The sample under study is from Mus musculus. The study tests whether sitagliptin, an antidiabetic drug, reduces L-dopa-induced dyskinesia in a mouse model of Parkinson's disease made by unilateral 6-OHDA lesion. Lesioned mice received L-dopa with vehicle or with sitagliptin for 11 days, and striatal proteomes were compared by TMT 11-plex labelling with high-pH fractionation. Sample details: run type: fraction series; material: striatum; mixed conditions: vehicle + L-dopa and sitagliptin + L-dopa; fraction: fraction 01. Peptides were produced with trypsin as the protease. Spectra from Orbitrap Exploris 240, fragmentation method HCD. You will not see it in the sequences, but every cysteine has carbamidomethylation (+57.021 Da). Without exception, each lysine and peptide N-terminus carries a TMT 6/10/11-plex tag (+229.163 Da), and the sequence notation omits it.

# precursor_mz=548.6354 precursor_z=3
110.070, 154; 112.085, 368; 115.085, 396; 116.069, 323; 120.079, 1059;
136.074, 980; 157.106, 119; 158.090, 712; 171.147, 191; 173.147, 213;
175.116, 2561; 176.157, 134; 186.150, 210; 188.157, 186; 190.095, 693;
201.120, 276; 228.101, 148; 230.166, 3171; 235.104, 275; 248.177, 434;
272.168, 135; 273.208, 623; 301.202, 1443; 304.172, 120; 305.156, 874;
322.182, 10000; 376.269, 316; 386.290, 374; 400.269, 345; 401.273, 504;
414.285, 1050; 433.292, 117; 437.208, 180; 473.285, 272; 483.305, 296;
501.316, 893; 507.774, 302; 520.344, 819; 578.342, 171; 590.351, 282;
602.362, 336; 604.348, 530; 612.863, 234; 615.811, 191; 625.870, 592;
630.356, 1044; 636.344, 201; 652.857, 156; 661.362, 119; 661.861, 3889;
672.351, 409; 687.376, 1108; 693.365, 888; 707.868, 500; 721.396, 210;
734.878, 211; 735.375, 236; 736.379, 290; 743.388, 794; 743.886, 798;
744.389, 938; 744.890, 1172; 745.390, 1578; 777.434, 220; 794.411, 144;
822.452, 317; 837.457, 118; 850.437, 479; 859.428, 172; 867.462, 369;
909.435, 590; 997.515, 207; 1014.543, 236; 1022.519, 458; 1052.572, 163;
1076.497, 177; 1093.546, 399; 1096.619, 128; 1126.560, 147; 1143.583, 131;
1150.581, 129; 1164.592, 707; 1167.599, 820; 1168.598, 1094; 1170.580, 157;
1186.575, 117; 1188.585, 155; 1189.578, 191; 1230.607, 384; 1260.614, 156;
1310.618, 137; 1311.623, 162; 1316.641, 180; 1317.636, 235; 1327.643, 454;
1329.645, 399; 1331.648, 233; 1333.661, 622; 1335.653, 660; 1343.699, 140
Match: AISEGYKDFR
Confidence: very high
Theoretical neutral mass: 1642.9085 Da | Organism: Mus musculus | Precursor neutral mass: 1642.884 Da | Order not fixed by the main ion series: none
Ions assigned: 322.182 = y2+, 661.861 = b8++, 230.166 = tag ion, 175.116 = y1+, 301.202 = b1+, 687.376 = b5+, 120.079 = F immonium, 414.285 = b2+, 630.356 = b4+, 136.074 = Y immonium, 501.316 = b3+, 693.365 = internal-GYKD, 305.156 = y2-NH3+, 158.090 = y1-NH3+, 273.208 = a1+, 604.348 = b7++, 850.437 = b6+, 672.351 = y9++, 1230.607 = y8+, 386.290 = a2+, 112.085 = R-NH3 immonium, 602.362 = a4+, 822.452 = precursor++, 507.774 = y6++, 483.305 = b3-H2O+, 201.120 = internal-IS, 473.285 = internal-KD, 1014.543 = y6+, 777.434 = y4-NH3+, 997.515 = y6-NH3+, 636.344 = internal-YKD, 615.811 = y8++, 437.208 = y3+, 578.342 = internal-GYK, 652.857 = b8-H2O++, 1126.560 = y7-NH3+, 1343.699 = y9+, 1143.583 = y7+, 304.172 = y2-H2O+, 157.106 = y1-H2O+